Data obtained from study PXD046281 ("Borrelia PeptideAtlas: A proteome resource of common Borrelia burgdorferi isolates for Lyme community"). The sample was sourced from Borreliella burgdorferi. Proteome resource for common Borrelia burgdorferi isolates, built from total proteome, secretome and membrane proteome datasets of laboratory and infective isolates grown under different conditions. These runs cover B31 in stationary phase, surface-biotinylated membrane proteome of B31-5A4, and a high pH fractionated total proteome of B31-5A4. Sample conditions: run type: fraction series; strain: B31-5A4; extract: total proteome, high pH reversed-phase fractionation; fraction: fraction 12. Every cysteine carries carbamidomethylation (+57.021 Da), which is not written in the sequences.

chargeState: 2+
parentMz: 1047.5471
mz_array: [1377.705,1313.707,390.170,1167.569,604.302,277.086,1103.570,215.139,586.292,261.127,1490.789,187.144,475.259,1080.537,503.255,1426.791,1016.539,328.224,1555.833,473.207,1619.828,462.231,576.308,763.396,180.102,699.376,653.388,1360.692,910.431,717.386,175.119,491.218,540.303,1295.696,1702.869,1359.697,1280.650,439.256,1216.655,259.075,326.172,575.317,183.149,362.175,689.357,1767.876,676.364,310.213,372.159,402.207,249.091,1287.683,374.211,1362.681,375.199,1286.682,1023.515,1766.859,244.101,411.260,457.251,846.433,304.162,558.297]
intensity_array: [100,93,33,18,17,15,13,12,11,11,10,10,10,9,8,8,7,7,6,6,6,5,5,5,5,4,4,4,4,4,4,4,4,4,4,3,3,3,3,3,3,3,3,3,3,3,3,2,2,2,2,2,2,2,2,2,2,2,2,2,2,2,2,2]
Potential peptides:
1. TIIM[Oxidation]ELPISGLM[Oxidation]STLSAER (confidence 99%)
Theoretical neutral mass: 2093.0748 Da | Precursor error: +2.3 ppm | Intensity explained: 92% | Order not shown by the fragments: T1-I2
Fragment matches: 175.12 is y1, 304.16 is y2, 375.20 is y3, 462.23 is y4, 575.32 is y5, 676.36 is y6, 763.40 is y7, 910.43 is y8, 1023.52 is y9, 1080.54 is y10, 1167.57 is y11, 1280.65 is y12, 1377.71 is y13, 689.36 is y13^2, 1490.79 is y14, 1619.83 is y15, 1766.86 is y16, 215.14 is b2, 328.22 is b3, 475.26 is b4, 604.30 is b5, 717.39 is b6, 846.43 is y8-64, 503.26 is y9-18^2, 1016.54 is y10-64, 1103.57 is y11-64, 1216.66 is y12-64, 1313.71 is y13-64, 1359.70 is y13-18, 1426.79 is y14-64, 1555.83 is y15-64, 1702.87 is y16-64, 310.21 is b3-18, 411.26 is b4-64, 457.25 is b4-18, 540.30 is b5-64, 586.29 is b5-18, 653.39 is b6-64, 699.38 is b6-18, 187.14 is a2, 576.31 is a5, 249.09 is internal M[Oxidation]E-28, 259.08 is internal M[Oxidation]E-18, 261.13 is internal IM[Oxidation], 277.09 is internal M[Oxidation]E, 372.16 is internal IM[Oxidation]E-18, 374.21 is internal IIM[Oxidation], 390.17 is internal IM[Oxidation]E, 1360.69 is y13-18 M+1, 1767.88 is y16 M+1